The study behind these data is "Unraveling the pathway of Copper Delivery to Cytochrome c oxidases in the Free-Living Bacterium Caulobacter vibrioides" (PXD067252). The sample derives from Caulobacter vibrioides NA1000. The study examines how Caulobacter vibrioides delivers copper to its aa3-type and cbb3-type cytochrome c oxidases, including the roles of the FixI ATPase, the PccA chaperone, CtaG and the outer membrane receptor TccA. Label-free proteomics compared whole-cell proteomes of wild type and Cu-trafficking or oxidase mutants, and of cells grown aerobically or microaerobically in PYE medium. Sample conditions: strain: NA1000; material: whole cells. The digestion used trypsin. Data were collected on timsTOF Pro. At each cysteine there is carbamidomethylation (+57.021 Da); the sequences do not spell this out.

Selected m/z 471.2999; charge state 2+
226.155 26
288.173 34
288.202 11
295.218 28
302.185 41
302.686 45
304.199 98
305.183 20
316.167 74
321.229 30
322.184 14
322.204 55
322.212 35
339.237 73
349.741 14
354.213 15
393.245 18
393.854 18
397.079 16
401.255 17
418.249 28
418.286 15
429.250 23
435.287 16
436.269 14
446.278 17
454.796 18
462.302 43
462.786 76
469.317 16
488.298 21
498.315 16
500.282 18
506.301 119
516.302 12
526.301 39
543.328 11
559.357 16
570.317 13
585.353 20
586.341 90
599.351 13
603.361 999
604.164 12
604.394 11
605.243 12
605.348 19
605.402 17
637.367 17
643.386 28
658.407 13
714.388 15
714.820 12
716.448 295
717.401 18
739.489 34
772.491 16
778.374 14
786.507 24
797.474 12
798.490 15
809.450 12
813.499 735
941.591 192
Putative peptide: KPLPAFLR, very strong, 99%
Chemical formula: C46H76N12O9
Theoretical neutral mass: 940.5858 Da
Error: -0.6 ppm
Bond coverage: 5 of 7
Protein match: 2-polyprenyl-6-methoxyphenol hydroxylase (CCNA_00106, A0A0H3C4H9)
Order taken from the database: A5-F6, L7-R8
Assigned peaks:
288.202: y(2)
506.301: y(4)
603.361: y(5)
302.185: y(5) 2+
716.448: y(6)
813.499: y(7)
226.155: b(2)
339.237: b(3)
418.249: y(3)-NH3
488.298: y(4)-H2O
586.341: y(5)-NH3
321.229: b(3)-H2O
322.212: b(3)-NH3
418.286: b(4)-H2O
637.367: b(6)-NH3
462.786: precursor-NH3 2+
941.591: precursor
316.167: PAF internal
429.250: LPAF internal
526.301: PLPAF internal